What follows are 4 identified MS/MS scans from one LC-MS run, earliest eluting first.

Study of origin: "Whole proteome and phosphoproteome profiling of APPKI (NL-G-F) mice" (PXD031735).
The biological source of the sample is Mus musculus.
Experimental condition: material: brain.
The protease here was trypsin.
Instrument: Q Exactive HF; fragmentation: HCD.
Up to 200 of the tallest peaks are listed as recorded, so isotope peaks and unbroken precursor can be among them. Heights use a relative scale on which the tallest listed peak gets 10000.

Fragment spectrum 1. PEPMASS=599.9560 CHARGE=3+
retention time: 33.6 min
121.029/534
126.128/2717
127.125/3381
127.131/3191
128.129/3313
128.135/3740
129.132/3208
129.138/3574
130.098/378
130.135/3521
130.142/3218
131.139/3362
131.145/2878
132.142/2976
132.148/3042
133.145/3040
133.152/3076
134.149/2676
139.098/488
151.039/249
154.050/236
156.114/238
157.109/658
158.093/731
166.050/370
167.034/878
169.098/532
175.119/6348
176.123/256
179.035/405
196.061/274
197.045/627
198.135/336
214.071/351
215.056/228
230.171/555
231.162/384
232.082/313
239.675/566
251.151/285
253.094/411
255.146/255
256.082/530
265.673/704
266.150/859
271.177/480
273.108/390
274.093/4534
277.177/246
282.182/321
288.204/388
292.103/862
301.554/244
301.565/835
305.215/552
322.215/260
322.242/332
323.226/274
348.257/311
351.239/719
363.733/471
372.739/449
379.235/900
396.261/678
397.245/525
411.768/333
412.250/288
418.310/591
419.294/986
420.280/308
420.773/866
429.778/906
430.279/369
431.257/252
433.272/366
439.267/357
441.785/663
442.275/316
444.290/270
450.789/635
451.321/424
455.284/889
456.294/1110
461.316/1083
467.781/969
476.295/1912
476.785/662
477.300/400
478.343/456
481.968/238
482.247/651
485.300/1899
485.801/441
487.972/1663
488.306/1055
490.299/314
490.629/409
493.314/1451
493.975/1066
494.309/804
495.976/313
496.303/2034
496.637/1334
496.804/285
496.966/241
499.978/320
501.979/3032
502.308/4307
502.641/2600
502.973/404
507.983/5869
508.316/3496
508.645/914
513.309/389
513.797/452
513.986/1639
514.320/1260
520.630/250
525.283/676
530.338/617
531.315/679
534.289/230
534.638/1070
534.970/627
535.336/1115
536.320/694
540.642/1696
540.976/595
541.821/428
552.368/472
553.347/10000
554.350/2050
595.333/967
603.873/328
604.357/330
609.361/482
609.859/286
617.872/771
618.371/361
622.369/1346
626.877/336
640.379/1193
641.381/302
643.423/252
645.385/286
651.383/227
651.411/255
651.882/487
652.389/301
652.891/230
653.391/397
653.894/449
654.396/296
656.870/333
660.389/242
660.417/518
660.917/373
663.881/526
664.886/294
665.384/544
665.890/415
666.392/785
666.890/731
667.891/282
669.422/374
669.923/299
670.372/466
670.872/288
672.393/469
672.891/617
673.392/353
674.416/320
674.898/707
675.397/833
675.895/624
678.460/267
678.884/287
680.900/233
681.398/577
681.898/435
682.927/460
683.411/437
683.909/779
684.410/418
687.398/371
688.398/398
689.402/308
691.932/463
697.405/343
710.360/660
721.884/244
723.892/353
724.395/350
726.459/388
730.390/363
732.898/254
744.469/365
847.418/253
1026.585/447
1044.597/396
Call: (tmtpro)-RS(ph)LT(ph)RS(ph)PPAIR
Probability correct: 95%
Not ruled out: none close
Mods: a TMTpro tag on the N-terminus, phosphorylation on S2, phosphorylation on T4 and phosphorylation on S6
Calculated monoisotopic mass: 1796.8425 Da
Precursor neutral mass: 1796.846 Da
Peak assignments: 175.119 -> y1+ | 288.204 -> y2+ | 456.294 -> y4+ | 553.347 -> y5+ | 277.177 -> y5++ | 461.316 -> b1+ | 231.162 -> b1++ | 157.109 -> y1-H2O+ | 158.093 -> y1-NH3+ | 271.177 -> y2-NH3+ | 439.267 -> y4-NH3+ | 536.320 -> y5-NH3+ | 622.369 -> y6-H3PO4+ | 530.338 -> b2-H3PO4+ | 265.673 -> b2-H3PO4++ | 643.423 -> b3-H3PO4+ | 322.215 -> b3-H3PO4++ | 266.150 -> int PPA | 282.182 -> int PAI | 379.235 -> int PPAI | 305.215 -> cleaved tag | 126.128 -> reporter ion | 127.125 -> reporter ion | 127.131 -> reporter ion | 128.129 -> reporter ion | 128.135 -> reporter ion | 129.132 -> reporter ion | 129.138 -> reporter ion | 130.135 -> reporter ion | 130.142 -> reporter ion | 131.139 -> reporter ion | 131.145 -> reporter ion | 132.142 -> reporter ion | 132.148 -> reporter ion | 133.145 -> reporter ion | 133.152 -> reporter ion | 134.149 -> reporter ion | 176.123 -> y1+ iso1 | 554.350 -> y5+ iso1

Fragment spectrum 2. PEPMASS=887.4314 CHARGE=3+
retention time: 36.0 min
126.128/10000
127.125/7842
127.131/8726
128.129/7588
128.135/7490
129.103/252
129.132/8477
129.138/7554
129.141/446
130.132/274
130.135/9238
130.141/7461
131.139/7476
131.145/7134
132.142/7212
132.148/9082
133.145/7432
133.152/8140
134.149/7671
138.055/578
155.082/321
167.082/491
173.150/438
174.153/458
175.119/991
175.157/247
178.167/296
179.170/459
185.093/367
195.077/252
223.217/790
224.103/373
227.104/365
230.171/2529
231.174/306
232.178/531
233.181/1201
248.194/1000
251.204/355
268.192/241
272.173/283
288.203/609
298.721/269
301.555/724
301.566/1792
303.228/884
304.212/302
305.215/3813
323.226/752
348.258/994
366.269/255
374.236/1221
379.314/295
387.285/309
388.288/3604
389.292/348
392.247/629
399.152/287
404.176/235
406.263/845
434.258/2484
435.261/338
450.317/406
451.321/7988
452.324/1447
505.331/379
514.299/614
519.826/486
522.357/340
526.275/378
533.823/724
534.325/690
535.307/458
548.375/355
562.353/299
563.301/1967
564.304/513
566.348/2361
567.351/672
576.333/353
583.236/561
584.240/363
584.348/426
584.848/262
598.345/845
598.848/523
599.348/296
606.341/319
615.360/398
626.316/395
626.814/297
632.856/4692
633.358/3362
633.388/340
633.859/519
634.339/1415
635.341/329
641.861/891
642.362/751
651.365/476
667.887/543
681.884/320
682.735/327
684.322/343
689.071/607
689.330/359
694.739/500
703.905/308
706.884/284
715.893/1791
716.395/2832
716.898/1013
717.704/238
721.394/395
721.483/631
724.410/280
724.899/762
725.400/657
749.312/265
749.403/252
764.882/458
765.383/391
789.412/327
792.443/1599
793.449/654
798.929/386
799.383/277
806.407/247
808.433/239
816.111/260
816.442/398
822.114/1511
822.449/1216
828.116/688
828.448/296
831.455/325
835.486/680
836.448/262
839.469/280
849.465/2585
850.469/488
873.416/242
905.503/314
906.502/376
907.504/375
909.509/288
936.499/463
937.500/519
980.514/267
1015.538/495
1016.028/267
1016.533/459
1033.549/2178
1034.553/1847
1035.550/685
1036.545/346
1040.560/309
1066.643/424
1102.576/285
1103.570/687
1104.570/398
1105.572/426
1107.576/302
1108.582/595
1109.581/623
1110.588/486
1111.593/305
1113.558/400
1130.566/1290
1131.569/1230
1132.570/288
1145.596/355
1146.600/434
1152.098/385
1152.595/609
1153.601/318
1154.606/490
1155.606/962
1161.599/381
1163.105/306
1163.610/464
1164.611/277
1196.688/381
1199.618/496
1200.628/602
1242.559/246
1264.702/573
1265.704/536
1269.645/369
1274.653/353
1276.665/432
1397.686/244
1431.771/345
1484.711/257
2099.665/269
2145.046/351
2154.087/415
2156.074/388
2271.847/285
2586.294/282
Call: (tmtpro)-EEAK(tmtpro)ES(ph)PS(ph)PSGPEDK(tmtpro) with an M+1 precursor
Probability correct: 99%
Not ruled out: none close
Mods: a TMTpro tag on the N-terminus, a TMTpro tag on K4, phosphorylation on S6, phosphorylation on S8 and a TMTpro tag on K15
Calculated monoisotopic mass: 2658.2649 Da
Precursor neutral mass: 2659.272 Da (M+1 peak)
Peak assignments: 451.321 -> y1+ | 566.348 -> y2+ | 792.443 -> y4+ | 849.465 -> y5+ | 936.499 -> y6+ | 1033.549 -> y7+ | 434.258 -> b1+ | 563.301 -> b2+ | 634.339 -> b3+ | 1066.643 -> b4+ | 533.823 -> b4++ | 598.345 -> b5++ | 831.455 -> y5-H2O+ | 1015.538 -> y7-H2O+ | 1102.576 -> y8-H3PO4+ | 1199.618 -> y9-H3PO4+ | 1264.702 -> b6-H3PO4+ | 632.856 -> b6-H3PO4++ | 764.882 -> b8-H3PO4++ | 406.263 -> a1+ | 535.307 -> a2+ | 606.341 -> a3+ | 399.152 -> int GPED | 583.236 -> int PSGPED | 633.388 -> int EAK(tmtpro) | 305.215 -> cleaved tag | 126.128 -> reporter ion | 127.125 -> reporter ion | 127.131 -> reporter ion | 128.129 -> reporter ion | 128.135 -> reporter ion | 129.132 -> reporter ion | 129.138 -> reporter ion | 129.141 -> reporter ion | 130.132 -> reporter ion | 130.135 -> reporter ion | 130.141 -> reporter ion | 131.139 -> reporter ion | 131.145 -> reporter ion | 132.142 -> reporter ion | 132.148 -> reporter ion | 133.145 -> reporter ion | 133.152 -> reporter ion | 134.149 -> reporter ion | 435.261 -> b1+ iso1 | 452.324 -> y1+ iso1 | 534.325 -> b4++ iso1 | 564.304 -> b2+ iso1 | 567.351 -> y2+ iso1 | 584.240 -> int PSGPED iso1 | 598.848 -> b5++ iso1 | 599.348 -> b5++ iso2 | 633.358 -> b6-H3PO4++ iso1 | 633.859 -> b6-H3PO4++ iso2 | 635.341 -> b3+ iso1 | 765.383 -> b8-H3PO4++ iso1 | 793.449 -> y4+ iso1 | 850.469 -> y5+ iso1 | 937.500 -> y6+ iso1 | 1016.533 -> y7-H2O+ iso1 | 1034.553 -> y7+ iso1 | 1035.550 -> y7+ iso2 | 1036.545 -> y7+ iso3 | 1103.570 -> y8-H3PO4+ iso1 | 1104.570 -> y8-H3PO4+ iso2 | 1105.572 -> y8-H3PO4+ iso3 | 1200.628 -> y9-H3PO4+ iso1 | 1265.704 -> b6-H3PO4+ iso1

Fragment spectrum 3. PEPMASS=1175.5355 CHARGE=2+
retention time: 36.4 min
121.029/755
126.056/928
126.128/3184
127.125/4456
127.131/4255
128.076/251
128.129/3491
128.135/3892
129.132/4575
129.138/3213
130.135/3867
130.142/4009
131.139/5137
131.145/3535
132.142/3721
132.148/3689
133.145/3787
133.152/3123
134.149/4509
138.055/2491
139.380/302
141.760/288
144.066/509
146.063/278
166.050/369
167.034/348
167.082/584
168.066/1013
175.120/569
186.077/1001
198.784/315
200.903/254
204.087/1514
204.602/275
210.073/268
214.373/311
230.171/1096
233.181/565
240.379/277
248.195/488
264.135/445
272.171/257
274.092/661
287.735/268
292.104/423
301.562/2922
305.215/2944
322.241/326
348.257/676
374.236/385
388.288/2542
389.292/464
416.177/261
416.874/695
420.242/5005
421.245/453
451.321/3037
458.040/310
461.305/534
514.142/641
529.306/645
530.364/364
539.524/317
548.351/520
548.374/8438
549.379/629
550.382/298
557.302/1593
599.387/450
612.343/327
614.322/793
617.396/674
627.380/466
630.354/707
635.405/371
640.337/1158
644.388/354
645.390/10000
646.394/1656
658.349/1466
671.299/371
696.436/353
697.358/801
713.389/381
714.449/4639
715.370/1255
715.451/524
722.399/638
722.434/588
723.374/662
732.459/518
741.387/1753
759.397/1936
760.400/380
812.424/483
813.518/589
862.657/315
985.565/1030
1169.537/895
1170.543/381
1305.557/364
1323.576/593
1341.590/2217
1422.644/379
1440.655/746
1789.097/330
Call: (tmtpro)-DHTTPS(ph)EN(deam)GDVPS(ph)PK(tmtpro)
Probability correct: 90%
Not ruled out: none close
Mods: a TMTpro tag on the N-terminus, phosphorylation on S6, deamidation on N8, phosphorylation on S13 and a TMTpro tag on K15
Calculated monoisotopic mass: 2349.0424 Da
Precursor neutral mass: 2349.056 Da
Peak assignments: 451.321 -> y1+ | 548.374 -> y2+ | 715.370 -> y3+ | 812.424 -> y4+ | 420.242 -> b1+ | 557.302 -> b2+ | 658.349 -> b3+ | 759.397 -> b4+ | 530.364 -> y2-H2O+ | 617.396 -> y3-H3PO4+ | 697.358 -> y3-H2O+ | 714.449 -> y4-H3PO4+ | 813.518 -> y5-H3PO4+ | 985.565 -> y7-H3PO4+ | 640.337 -> b3-H2O+ | 741.387 -> b4-H2O+ | 1169.537 -> b8-H3PO4+ | 1341.590 -> b10-H3PO4+ | 671.299 -> b10-H3PO4++ | 1440.655 -> b11-H3PO4+ | 529.306 -> a2+ | 630.354 -> a3+ | 305.215 -> cleaved tag | 126.128 -> reporter ion | 127.125 -> reporter ion | 127.131 -> reporter ion | 128.129 -> reporter ion | 128.135 -> reporter ion | 129.132 -> reporter ion | 129.138 -> reporter ion | 130.135 -> reporter ion | 130.142 -> reporter ion | 131.139 -> reporter ion | 131.145 -> reporter ion | 132.142 -> reporter ion | 132.148 -> reporter ion | 133.145 -> reporter ion | 133.152 -> reporter ion | 134.149 -> reporter ion | 421.245 -> b1+ iso1 | 549.379 -> y2+ iso1 | 550.382 -> y2+ iso2 | 715.451 -> y4-H3PO4+ iso1 | 760.400 -> b4+ iso1 | 1170.543 -> b8-H3PO4+ iso1

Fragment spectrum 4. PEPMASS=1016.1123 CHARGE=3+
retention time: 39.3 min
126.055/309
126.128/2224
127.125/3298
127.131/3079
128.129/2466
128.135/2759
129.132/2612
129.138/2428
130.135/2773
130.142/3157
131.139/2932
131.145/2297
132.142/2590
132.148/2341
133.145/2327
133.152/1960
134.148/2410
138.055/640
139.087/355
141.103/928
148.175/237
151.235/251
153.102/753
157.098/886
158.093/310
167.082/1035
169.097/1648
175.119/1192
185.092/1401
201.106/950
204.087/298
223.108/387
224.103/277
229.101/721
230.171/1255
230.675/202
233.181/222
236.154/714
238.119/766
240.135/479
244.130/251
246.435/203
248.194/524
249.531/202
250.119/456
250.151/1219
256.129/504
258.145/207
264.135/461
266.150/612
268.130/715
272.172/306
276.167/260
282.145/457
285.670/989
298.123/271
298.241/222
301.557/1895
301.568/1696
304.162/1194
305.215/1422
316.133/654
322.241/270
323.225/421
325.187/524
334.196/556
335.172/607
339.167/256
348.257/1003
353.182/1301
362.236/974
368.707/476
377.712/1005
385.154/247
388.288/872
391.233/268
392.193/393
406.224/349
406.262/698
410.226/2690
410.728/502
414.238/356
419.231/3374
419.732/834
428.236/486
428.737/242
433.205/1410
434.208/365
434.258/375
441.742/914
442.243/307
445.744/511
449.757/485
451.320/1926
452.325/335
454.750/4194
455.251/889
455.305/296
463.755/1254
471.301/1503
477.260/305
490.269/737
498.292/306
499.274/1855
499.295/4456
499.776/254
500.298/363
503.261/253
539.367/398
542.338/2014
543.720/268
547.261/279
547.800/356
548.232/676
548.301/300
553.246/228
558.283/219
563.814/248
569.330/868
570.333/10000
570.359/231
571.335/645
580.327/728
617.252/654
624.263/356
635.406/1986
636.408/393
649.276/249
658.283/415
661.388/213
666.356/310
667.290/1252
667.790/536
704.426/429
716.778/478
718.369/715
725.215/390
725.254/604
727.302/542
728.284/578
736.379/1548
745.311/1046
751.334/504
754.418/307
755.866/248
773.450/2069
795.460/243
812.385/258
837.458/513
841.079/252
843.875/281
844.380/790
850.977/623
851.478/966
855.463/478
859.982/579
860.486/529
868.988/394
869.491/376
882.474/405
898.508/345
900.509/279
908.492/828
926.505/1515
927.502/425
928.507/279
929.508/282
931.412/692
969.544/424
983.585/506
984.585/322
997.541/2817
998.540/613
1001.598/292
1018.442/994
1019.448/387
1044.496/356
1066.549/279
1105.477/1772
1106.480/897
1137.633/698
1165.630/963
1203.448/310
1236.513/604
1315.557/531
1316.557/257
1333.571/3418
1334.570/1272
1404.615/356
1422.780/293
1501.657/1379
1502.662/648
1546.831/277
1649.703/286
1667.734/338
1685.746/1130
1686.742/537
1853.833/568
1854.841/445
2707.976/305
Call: (tmtpro)-GHAPSTAAPAPS(ph)PAPM(ox)SSSVQS(ph)DEER with an M+2 precursor
Probability correct: 95%
Not ruled out: none close
Mods: a TMTpro tag on the N-terminus, phosphorylation on S12, oxidation on M16 and phosphorylation on S22
Calculated monoisotopic mass: 3043.2956 Da
Precursor neutral mass: 3045.315 Da (M+2 peak)
Peak assignments: 175.119 -> y1+ | 304.162 -> y2+ | 433.205 -> y3+ | 548.232 -> y4+ | 1203.448 -> y10+ | 362.236 -> b1+ | 499.295 -> b2+ | 250.151 -> b2++ | 570.333 -> b3+ | 285.670 -> b3++ | 334.196 -> b4++ | 754.418 -> b5+ | 377.712 -> b5++ | 855.463 -> b6+ | 428.236 -> b6++ | 926.505 -> b7+ | 463.755 -> b7++ | 997.541 -> b8+ | 499.274 -> b8++ | 547.800 -> b9++ | 1165.630 -> b10+ | 158.093 -> y1-NH3+ | 617.252 -> y5-H3PO4+ | 745.311 -> y6-H3PO4+ | 844.380 -> y7-H3PO4+ | 931.412 -> y8-H3PO4+ | 1018.442 -> y9-H3PO4+ | 1105.477 -> y10-H3PO4+ | 553.246 -> y10-H3PO4++ | 325.187 -> b4-H2O++ | 368.707 -> b5-H2O++ | 837.458 -> b6-H2O+ | 419.231 -> b6-H2O++ | 908.492 -> b7-H2O+ | 454.750 -> b7-H2O++ | 490.269 -> b8-H2O++ | 666.356 -> b12-H3PO4++ | 471.301 -> a2+ | 542.338 -> a3+ | 898.508 -> a7+ | 969.544 -> a8+ | 1137.633 -> a10+ | 141.103 -> int AP-CO | 157.098 -> int PS-CO | 167.082 -> int PS-H2O | 169.097 -> int AP | 185.092 -> int PS | 238.119 -> int APS-H2O | 240.135 -> int AAP | 244.130 -> int TAA | 256.129 -> int APS | 266.150 -> int PAP | 316.133 -> int APM(ox) | 305.215 -> cleaved tag | 126.128 -> reporter ion | 127.125 -> reporter ion | 127.131 -> reporter ion | 128.129 -> reporter ion | 128.135 -> reporter ion | 129.132 -> reporter ion | 129.138 -> reporter ion | 130.135 -> reporter ion | 130.142 -> reporter ion | 131.139 -> reporter ion | 131.145 -> reporter ion | 132.142 -> reporter ion | 132.148 -> reporter ion | 133.145 -> reporter ion | 133.152 -> reporter ion | 134.148 -> reporter ion | 419.732 -> b6-H2O++ iso1 | 428.737 -> b6++ iso1 | 434.208 -> y3+ iso1 | 455.251 -> b7-H2O++ iso1 | 499.776 -> b8++ iso1 | 500.298 -> b2+ iso1 | 548.301 -> b9++ iso1 | 571.335 -> b3+ iso1 | 927.502 -> b7+ iso1 | 928.507 -> b7+ iso2 | 929.508 -> b7+ iso3 | 998.540 -> b8+ iso1 | 1019.448 -> y9-H3PO4+ iso1 | 1106.480 -> y10-H3PO4+ iso1